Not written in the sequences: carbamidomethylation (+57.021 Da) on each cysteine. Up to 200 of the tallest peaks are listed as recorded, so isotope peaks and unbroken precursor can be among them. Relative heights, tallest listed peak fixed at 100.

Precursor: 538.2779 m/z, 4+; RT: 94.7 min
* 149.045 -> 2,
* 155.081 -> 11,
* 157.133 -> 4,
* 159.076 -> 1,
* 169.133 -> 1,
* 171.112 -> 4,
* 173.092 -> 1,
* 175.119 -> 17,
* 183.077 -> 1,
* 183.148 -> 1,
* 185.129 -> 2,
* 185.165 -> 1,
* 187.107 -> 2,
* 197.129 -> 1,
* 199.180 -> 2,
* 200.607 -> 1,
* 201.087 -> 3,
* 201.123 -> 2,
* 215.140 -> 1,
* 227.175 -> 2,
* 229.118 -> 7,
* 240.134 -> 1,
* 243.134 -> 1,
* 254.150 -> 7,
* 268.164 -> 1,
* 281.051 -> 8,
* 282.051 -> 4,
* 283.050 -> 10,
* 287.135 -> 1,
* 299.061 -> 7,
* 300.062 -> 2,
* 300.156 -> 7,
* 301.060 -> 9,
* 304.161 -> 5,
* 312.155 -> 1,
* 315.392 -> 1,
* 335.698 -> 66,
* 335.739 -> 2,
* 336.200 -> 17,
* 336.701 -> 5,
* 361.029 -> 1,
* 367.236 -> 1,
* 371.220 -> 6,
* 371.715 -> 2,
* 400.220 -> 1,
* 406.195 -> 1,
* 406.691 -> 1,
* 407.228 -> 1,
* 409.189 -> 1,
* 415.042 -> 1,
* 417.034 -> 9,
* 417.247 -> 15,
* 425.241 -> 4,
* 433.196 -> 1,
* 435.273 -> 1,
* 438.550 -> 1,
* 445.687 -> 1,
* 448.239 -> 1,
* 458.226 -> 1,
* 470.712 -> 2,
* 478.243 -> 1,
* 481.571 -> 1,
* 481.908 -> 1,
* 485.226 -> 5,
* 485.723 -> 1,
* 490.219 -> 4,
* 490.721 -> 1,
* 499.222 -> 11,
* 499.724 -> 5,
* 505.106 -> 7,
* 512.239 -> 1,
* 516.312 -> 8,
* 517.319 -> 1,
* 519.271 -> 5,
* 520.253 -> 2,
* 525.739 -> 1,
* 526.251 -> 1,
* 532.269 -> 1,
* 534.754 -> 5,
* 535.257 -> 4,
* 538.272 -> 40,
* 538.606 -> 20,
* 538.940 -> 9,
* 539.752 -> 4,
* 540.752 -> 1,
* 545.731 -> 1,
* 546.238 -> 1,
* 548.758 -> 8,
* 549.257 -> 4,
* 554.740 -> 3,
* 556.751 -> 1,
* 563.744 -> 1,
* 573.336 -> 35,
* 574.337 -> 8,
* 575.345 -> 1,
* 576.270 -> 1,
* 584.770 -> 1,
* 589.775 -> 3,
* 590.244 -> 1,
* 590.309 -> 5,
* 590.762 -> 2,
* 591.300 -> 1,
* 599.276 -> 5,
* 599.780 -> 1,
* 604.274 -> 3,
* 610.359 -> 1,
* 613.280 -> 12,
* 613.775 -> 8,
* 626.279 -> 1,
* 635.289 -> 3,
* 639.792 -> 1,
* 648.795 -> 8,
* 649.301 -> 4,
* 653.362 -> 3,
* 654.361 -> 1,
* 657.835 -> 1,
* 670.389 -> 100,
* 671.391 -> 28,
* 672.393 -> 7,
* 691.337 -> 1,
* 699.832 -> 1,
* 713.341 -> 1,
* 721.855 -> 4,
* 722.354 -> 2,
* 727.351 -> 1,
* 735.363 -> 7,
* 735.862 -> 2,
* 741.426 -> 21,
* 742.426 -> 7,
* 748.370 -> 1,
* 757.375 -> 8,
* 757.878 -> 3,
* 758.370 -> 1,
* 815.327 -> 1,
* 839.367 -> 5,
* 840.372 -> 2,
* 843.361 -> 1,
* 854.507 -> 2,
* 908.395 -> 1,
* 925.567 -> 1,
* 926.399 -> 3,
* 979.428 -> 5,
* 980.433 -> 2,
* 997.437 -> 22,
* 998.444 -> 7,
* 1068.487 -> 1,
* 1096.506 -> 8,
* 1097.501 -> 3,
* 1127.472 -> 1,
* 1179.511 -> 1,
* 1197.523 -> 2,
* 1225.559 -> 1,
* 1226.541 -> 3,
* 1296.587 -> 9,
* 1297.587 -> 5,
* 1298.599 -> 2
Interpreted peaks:
b2 155.081
int. AI-CO 157.133
int. SA 159.076
int. AV 171.112
int. EA-CO 173.092
y1 175.119
int. EA-H2O 183.077
int. AI 185.129
int. EA 201.087
int. LD-CO 201.123
int. IE-CO 215.140
int. LD 229.118
int. IE 243.134
int. PGV 254.150
b3 268.164
y2-NH3 287.135
int. AVE 300.156
y2 304.161
y6(2+) 335.698
y6(2+) isotope 336.200
y6(2+) 2nd isotope 336.701
int. PGVI 367.236
y7(2+) 371.220
y3-NH3 400.220
y3 417.247
b10-H2O(2+) 490.219
b10-H2O(2+) isotope 490.721
b10(2+) 499.222
b10(2+) isotope 499.724
y4 516.312
y4 isotope 517.319
b5 520.253
b11(2+) 548.758
b11(2+) isotope 549.257
y5 573.336
y5 isotope 574.337
y5 2nd isotope 575.345
b12-H2O(2+) 604.274
b12(2+) 613.280
b13-H2O(2+) 639.792
b13(2+) 648.795
b13(2+) isotope 649.301
y6-NH3 653.362
y6-NH3 isotope 654.361
y6 670.389
y6 isotope 671.391
y6 2nd isotope 672.393
y7 741.426
y7 isotope 742.426
b8 839.367
b8 isotope 840.372
y8 854.507
b9-H2O 908.395
b9 926.399
b10-H2O 979.428
b10-H2O isotope 980.433
b10 997.437
b10 isotope 998.444
b11 1096.506
b11 isotope 1097.501
b12 1225.559
b13 1296.587
b13 isotope 1297.587
b13 2nd isotope 1298.599
Likeliest peptide: GPLDHDGFSAVEAIAPGVIER [secure, 99%]
Mods: none
Theoretical neutral mass: 2149.0804 Da
Precursor error: +1.0 ppm
Matched intensity: 66%
Protein match: ATP synthase subunit alpha (atpA, P0ABB2)
Taxon: Escherichia coli
Order taken from the database: G1-P2, D4-H5, D6-F8

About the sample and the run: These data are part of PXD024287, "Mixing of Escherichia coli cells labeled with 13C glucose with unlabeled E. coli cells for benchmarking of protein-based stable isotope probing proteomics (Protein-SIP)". The specimen is from Escherichia coli. Proteolytic enzyme: trypsin. Fragmentation: HCD; instrument: Q Exactive Plus.